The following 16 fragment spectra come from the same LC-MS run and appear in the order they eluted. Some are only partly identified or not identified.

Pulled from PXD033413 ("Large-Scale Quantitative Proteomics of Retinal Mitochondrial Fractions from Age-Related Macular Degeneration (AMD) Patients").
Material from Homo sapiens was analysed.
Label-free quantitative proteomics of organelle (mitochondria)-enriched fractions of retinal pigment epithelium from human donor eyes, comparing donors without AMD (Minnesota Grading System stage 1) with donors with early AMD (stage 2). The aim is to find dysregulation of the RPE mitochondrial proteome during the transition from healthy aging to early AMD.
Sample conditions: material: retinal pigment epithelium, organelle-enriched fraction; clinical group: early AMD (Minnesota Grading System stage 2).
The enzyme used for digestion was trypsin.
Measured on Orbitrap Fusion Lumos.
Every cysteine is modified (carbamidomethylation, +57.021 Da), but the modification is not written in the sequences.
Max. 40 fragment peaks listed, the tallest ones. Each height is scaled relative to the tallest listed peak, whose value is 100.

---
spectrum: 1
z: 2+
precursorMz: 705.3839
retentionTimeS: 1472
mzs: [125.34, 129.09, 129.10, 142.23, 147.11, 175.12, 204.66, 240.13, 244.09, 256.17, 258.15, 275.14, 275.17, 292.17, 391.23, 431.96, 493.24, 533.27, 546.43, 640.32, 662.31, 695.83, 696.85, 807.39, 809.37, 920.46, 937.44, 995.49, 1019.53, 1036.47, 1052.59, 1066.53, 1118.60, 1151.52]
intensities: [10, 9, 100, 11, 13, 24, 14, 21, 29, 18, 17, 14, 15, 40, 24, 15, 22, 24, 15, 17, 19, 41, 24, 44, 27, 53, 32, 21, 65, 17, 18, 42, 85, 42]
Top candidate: YKVVLSSQDKDK (highly likely, 90%)
Elemental formula: C62H104N16O21
Calculated mass: 1408.7562 Da
Share of listed intensity explained: 45%
Bond coverage: 5 of 11
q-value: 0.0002
Ions assigned:
129.10	y1-H2O
1118.60	y10
1019.53	y9
920.46	y8
807.39	y7
292.17	b2
391.23	b3
275.14	b2-NH3
147.11	y1

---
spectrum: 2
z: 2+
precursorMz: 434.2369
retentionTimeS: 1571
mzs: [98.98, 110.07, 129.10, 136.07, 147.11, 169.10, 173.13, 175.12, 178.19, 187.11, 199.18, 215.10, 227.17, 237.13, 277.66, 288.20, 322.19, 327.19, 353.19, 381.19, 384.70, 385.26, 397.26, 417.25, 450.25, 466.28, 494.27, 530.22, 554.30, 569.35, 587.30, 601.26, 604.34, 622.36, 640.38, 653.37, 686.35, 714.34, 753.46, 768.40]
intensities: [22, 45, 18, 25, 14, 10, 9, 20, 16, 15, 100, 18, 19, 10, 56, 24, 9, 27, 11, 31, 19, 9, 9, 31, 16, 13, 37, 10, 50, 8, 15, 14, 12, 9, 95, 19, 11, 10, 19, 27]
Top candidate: VDVHELR (almost certain, 99%)
Elemental formula: C37H62N12O12
Calculated mass: 866.4610 Da
Share of listed intensity explained: 37%
Bond coverage: 6 of 6
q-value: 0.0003
Protein's organism: Homo sapiens
Ions assigned:
277.66	y4++
554.30	y4
110.07	Imm-H
417.25	y3
768.40	y6
327.19	y5++
288.20	y2
175.12	y1
653.37	y5
384.70	y6++
215.10	b2
187.11	a2

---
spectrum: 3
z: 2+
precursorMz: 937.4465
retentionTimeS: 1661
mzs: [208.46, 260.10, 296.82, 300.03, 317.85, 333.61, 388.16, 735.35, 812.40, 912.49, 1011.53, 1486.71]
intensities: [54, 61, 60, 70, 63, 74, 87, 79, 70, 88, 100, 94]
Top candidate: MQQMSEQVHTLREEK (highly likely, 90%)
Elemental formula: C76H128N24O27S2
Calculated mass: 1872.8822 Da
Share of listed intensity explained: 46%
Bond coverage: 4 of 14
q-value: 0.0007
Protein's organism: Homo sapiens
Ions assigned:
1486.71	y12
912.49	y7
388.16	b3
735.35	b12++
260.10	b2

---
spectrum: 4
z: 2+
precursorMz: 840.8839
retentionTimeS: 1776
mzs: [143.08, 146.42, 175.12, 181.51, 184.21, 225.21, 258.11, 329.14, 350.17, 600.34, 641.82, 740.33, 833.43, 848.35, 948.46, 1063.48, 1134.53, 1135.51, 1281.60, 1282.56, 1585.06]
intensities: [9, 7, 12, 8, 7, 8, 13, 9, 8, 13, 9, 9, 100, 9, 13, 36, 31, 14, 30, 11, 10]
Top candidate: AAAGEFADDPCSSVKR (highly likely, 90%)
Elemental formula: C69H109N21O26S
Calculated mass: 1679.7573 Da
Share of listed intensity explained: 69%
Bond coverage: 7 of 15
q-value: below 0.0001
Protein's organism: Homo sapiens
Ions assigned:
833.43	y7
1063.48	y9
1134.53	y10
1281.60	y11
948.46	y8
258.11	internal AGE
175.12	y1
848.35	b9
143.08	b2

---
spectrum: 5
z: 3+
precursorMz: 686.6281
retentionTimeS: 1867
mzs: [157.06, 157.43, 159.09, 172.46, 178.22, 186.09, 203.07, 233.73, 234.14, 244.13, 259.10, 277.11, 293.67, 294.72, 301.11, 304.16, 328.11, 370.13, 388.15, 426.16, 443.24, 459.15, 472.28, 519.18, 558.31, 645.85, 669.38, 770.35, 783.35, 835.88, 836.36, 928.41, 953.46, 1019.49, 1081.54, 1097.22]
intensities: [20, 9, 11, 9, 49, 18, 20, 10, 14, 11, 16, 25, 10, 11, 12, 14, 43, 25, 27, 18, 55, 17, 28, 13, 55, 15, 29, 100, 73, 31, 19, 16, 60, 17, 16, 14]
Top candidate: SDGQMPDDMKGISGGSSSSSK (highly likely, 90%)
Elemental formula: C79H132N24O36S2
Calculated mass: 2056.8677 Da
Share of listed intensity explained: 51%
Bond coverage: 7 of 20
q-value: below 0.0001
Protein's organism: Homo sapiens
Ions assigned:
770.35	y16++
783.35	y9
953.46	y11
328.11	internal PDD
835.88	y17++
388.15	b4
370.13	b4-H2O
203.07	b2
186.09	internal GQ
459.15	internal MPDD
928.41	y19++
1081.54	y12
234.14	y2
519.18	b5

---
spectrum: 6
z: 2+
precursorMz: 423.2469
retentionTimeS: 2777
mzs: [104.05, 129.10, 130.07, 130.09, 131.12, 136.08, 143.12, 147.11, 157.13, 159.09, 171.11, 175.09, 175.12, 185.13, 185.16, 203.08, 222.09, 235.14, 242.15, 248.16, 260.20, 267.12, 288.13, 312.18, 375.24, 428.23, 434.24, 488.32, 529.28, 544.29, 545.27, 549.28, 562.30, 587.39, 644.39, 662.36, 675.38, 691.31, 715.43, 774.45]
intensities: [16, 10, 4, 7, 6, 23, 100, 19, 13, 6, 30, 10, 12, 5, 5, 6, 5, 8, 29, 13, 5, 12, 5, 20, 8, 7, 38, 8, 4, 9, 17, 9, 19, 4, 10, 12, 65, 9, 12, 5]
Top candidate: AVLQWTK (almost certain, 99%)
Elemental formula: C40H64N10O10
Calculated mass: 844.4807 Da
Share of listed intensity explained: 63%
Bond coverage: 6 of 6
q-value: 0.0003
Protein's organism: Homo sapiens
Ions assigned:
143.12	a2
675.38	y5
434.24	y3
171.11	b2
242.15	internal LQ
562.30	y4
147.11	y1
545.27	y4-NH3
248.16	y2
129.10	y1-H2O
544.29	y4-H2O
428.23	internal LQW
130.09	y1-NH3
159.09	Imm-W
288.13	internal WT
774.45	y6
529.28	internal LQWT

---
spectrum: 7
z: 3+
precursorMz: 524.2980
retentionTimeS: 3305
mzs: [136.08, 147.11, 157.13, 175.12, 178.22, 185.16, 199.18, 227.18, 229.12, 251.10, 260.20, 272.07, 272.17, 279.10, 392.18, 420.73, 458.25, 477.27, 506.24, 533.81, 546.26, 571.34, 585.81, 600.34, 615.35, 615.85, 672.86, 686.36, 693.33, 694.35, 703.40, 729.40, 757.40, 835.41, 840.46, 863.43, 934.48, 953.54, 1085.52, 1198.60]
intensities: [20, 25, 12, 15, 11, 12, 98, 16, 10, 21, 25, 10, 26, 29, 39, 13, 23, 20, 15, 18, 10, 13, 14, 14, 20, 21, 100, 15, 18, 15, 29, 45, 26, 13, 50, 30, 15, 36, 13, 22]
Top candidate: IIDYILHGKEEIK (almost certain, 99%)
Elemental formula: C73H119N17O21
Calculated mass: 1569.8766 Da
Share of listed intensity explained: 68%
Bond coverage: 9 of 12
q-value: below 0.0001
Protein's organism: Homo sapiens
Ions assigned:
672.86	y11++
199.18	a2
840.46	y7
729.40	y12++
392.18	internal IDY
953.54	y8
279.10	internal DY
703.40	y6
147.11	y1
260.20	y2
251.10	internal DY-CO
615.85	y10++ isotope
136.08	Imm-Y
615.35	y10++
477.27	y8++
533.81	y9++
227.18	b2
686.36	y6-NH3
600.34	b5-H2O
420.73	y7++
229.12	internal ID

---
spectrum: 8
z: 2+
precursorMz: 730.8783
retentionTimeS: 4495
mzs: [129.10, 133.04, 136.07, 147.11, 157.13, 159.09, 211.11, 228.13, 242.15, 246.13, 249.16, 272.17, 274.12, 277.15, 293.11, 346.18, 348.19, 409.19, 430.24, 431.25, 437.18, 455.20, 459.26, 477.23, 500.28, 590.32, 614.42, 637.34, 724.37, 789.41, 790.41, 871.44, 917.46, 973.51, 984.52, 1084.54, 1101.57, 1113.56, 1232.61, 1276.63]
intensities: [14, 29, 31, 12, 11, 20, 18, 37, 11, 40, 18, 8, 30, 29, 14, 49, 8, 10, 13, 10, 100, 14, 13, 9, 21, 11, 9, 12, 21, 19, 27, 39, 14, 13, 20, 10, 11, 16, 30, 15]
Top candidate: ALYELFSHPVER (almost certain, 99%)
Elemental formula: C68H101N17O19
Calculated mass: 1459.7460 Da
Share of listed intensity explained: 26%
Bond coverage: 7 of 11
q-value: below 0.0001
Protein's organism: Homo sapiens
Ions assigned:
871.44	y7
136.07	Imm-Y
500.28	y4
724.37	y6
984.52	y8
1113.56	y9
1276.63	y10
637.34	y5
157.13	a2
590.32	b5
477.23	b4
348.19	b3

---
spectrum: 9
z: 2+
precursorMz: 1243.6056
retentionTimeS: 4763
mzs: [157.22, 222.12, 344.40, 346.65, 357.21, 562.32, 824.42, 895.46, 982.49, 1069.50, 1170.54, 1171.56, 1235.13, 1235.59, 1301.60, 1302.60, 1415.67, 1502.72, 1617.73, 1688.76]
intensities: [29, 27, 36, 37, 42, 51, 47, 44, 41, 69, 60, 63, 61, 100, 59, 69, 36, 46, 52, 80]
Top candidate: LKDLNSQADSLMTSSAFDTSQVK (highly likely, 90%)
Elemental formula: C104H172N28O40S
Calculated mass: 2485.2006 Da
Share of listed intensity explained: 46%
Bond coverage: 8 of 22
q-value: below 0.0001
Protein's organism: Homo sapiens
Ions assigned:
1302.60	y12 isotope
1069.50	y10
1170.54	y11
1301.60	y12
562.32	y5
824.42	y7
895.46	y8
357.21	b3
982.49	y9

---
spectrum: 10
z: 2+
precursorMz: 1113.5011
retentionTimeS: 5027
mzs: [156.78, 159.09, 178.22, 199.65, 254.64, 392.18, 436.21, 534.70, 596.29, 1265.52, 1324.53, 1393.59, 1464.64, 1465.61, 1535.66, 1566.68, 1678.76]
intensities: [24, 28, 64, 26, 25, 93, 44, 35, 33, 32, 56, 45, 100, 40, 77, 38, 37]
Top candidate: LDYLWAAQAEEEREDMEK (highly likely, 90%)
Elemental formula: C96H144N24O35S
Calculated mass: 2224.9947 Da
Share of listed intensity explained: 47%
Bond coverage: 5 of 17
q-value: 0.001
Protein's organism: Homo sapiens
Ions assigned:
1464.64	y12
392.18	b3
1535.66	y13
1393.59	y11
1265.52	y10
159.09	Imm-W

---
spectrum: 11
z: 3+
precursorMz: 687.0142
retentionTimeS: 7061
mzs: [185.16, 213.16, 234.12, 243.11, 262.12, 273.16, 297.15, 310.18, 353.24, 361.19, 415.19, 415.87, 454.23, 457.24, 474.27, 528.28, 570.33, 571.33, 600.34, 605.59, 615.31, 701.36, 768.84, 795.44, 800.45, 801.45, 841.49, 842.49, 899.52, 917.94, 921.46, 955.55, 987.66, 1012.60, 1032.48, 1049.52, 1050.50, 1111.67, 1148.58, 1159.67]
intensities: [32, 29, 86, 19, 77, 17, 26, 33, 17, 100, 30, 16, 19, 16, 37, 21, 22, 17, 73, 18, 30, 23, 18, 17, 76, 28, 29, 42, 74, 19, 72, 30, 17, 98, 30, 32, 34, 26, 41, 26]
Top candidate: ATNQISPAQVQGYFMLYK (highly likely, 90%)
Elemental formula: C94H143N23O27S
Calculated mass: 2058.0244 Da
Share of listed intensity explained: 22%
Bond coverage: 7 of 17
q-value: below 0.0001
Protein's organism: Homo sapiens
Ions assigned:
921.46	y7
1148.58	y9
310.18	y2
1049.52	y8
615.31	b6
1032.48	y8-NH3
415.19	b4
297.15	internal PAQ
528.28	b5
457.24	internal TNQI

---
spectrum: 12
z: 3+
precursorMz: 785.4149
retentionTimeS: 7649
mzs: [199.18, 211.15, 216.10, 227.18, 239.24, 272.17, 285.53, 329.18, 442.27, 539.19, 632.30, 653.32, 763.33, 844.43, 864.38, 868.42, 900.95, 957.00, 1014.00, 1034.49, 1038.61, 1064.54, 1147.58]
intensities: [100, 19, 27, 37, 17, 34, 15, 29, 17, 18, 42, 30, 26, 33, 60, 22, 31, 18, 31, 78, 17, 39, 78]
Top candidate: LLTNLLSSDHILGITMGNQEGK (highly likely, 90%)
Elemental formula: C101H172N28O34S
Calculated mass: 2353.2311 Da
Share of listed intensity explained: 71%
Bond coverage: 8 of 21
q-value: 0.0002
Protein's organism: Homo sapiens
Ions assigned:
199.18	a2
1147.58	y11
1034.49	y10
864.38	y8
632.30	y6
1064.54	y20++
227.18	b2
1014.00	y19++
329.18	internal LTN
216.10	internal TN
763.33	y7
957.00	y18++
442.27	b4

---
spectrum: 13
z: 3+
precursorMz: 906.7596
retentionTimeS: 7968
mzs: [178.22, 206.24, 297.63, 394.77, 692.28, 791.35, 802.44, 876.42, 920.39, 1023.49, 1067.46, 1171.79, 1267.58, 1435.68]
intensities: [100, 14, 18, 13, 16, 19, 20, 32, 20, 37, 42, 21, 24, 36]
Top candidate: YRVDDVQFPYPASIFEVEEDSGR (highly likely, 90%)
Elemental formula: C122H176N30O41
Calculated mass: 2717.2609 Da
Share of listed intensity explained: 55%
Bond coverage: 8 of 22
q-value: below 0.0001
Protein's organism: Homo sapiens
Ions assigned:
1067.46	y9
1023.49	b8
1435.68	y13
876.42	b7
1267.58	y11
920.39	y8
791.35	y7
692.28	y6

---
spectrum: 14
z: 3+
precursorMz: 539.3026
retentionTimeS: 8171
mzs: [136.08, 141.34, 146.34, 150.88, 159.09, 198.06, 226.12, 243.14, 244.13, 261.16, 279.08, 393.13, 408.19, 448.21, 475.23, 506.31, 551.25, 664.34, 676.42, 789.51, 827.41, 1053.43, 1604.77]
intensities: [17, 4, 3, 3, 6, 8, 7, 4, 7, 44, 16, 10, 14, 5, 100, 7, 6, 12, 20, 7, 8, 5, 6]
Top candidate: HENVALYLGLFLAR (highly likely, 90%)
Elemental formula: C76H118N20O19
Calculated mass: 1614.8882 Da
Share of listed intensity explained: 24%
Bond coverage: 5 of 13
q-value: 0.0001
Protein's organism: Homo sapiens
Ions assigned:
676.42	y6
136.08	Imm-Y
664.34	b6
827.41	b7
506.31	y4
789.51	y7
551.25	b5

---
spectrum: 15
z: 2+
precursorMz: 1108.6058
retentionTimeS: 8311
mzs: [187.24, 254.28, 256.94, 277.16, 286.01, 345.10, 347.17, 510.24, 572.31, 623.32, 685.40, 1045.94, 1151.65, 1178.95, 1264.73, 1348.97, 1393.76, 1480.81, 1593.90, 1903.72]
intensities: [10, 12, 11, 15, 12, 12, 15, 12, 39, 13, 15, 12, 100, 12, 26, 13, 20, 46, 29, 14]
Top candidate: FAQYLISELPQQILPTAQR (almost certain, 99%)
Elemental formula: C102H162N26O29
Calculated mass: 2215.2001 Da
Share of listed intensity explained: 72%
Bond coverage: 9 of 18
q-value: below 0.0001
Protein's organism: Homo sapiens
Ions assigned:
1151.65	y10
1480.81	y13
572.31	y5
1593.90	y14
1264.73	y11
1393.76	y12
685.40	y6
347.17	b3
623.32	b5
510.24	b4

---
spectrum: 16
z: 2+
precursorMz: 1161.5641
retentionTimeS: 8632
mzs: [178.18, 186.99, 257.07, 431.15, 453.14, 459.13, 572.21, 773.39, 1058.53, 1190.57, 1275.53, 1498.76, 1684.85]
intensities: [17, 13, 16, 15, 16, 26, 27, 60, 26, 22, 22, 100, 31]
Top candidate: EFFDVWPVLMGEVPPYSGPR (about even, 60%)
Ions assigned:
1498.76	y14
773.39	y7
1684.85	y15
1058.53	y10